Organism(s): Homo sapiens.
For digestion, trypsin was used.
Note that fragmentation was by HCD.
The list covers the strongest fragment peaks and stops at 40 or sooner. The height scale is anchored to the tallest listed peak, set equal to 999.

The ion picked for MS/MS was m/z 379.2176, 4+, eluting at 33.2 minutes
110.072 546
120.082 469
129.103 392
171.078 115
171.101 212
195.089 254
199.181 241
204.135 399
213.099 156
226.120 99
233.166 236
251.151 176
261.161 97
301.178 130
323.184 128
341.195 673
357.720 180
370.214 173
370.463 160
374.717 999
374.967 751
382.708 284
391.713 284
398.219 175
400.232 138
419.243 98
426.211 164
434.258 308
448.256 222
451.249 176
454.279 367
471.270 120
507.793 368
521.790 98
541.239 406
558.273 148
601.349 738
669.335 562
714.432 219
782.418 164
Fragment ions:
374.717 → prec-H2O++++
374.967 → prec-H2O++++ 13C
601.349 → y5
341.195 → y3
669.335 → b6-H2O
110.072 → imm H
120.082 → imm F
541.239 → b5-H2O
204.135 → y2
129.103 → y1-H2O
454.279 → y4
391.713 → b7-H2O++
195.089 → int(HG)
233.166 → int(IF-CO)
448.256 → b8-H2O++
714.432 → y6
171.101 → y3++
357.720 → y6++
251.151 → int(LH)
398.219 → int(FLH)
782.418 → b7-H2O
426.211 → b4-H2O
400.232 → int(RDK)
301.178 → y5++
323.184 → y3-H2O
471.270 → int(ARDK)
521.790 → b9-H2O++
261.161 → int(IF)
Best hit: ESARDKIIFLHGK
Confidence: 90%
Modifications: none; Formula: C68H112N20O19; Calculated mass: 1512.8413 Da; Intensity explained: 80%; Bonds covered: 5 of 12; Protein match: m7GpppX diphosphatase (DCPS, Q96C86); Residues: 55-67; Organism: Homo sapiens